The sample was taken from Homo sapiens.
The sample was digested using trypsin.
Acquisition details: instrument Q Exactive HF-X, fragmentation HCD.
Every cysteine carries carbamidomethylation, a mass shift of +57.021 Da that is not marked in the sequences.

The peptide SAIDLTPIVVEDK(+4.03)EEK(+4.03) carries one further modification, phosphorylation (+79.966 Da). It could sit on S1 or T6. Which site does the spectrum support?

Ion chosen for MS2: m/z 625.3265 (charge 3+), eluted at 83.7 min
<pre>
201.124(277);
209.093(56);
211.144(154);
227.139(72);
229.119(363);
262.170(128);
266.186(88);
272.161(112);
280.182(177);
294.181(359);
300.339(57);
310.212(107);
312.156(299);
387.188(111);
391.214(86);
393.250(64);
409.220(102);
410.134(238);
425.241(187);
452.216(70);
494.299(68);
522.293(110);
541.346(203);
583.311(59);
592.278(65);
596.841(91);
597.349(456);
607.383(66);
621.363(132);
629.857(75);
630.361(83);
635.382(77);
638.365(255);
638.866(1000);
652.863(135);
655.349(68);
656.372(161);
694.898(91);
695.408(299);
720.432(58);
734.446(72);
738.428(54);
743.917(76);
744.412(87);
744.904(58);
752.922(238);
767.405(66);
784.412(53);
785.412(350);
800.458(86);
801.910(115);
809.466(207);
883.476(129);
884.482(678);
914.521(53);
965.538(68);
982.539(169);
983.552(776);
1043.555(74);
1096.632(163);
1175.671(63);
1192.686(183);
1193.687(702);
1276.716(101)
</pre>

The position is T6, as in SAIDLT(+79.97)PIVVEDK(+4.03)EEK(+4.03). Fits T6, not S1: b3 at 272.161, b4 at 387.188 and y13^2+ at 801.910.

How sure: near certain
Identified fragments: 280.182 (y2), 409.220 (y3), 541.346 (y4), 656.372 (y5), 785.412 (y6), 884.482 (y7), 983.552 (y8), 1096.632 (y9), 1193.687 (y10), 597.349 (y10^2+), 801.910 (y13^2+), 272.161 (b3), 387.188 (b4), 262.170 (y2-18), 391.214 (y3-18), 638.365 (y5-18), 767.405 (y6-18), 965.538 (y8-18), 1175.671 (y10-18), 1276.716 (y11-98), 638.866 (y11-98^2+), 695.408 (y12-98^2+), 752.922 (y13-98^2+), 809.466 (y14-98^2+), 583.311 (b6-98), 201.124 (int ID-28), 211.144 (int PI), 229.119 (int ID), 310.212 (int PIV), 410.134 (int DLT(+79.97))